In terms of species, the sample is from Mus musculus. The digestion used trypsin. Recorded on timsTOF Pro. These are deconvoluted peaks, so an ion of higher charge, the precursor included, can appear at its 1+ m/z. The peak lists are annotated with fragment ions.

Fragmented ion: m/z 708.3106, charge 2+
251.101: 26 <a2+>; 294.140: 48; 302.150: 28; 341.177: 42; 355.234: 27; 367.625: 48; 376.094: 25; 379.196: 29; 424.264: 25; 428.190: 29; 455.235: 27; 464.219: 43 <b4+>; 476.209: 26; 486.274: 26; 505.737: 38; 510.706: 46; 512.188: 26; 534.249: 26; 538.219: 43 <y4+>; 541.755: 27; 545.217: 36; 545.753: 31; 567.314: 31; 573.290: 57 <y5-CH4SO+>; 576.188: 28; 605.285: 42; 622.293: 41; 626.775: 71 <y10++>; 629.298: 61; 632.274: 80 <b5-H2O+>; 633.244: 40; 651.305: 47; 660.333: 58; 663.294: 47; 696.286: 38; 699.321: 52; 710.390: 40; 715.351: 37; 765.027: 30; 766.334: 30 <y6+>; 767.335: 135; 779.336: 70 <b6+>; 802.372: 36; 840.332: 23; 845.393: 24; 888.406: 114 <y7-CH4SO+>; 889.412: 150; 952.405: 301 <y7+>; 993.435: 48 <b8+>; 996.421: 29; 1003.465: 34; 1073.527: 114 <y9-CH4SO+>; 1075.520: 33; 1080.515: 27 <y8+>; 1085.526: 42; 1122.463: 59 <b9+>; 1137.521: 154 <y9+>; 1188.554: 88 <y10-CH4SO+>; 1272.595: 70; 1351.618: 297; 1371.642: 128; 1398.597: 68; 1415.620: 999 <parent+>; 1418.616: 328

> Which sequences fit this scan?
YDGKWEVDEM(ox)K (99%)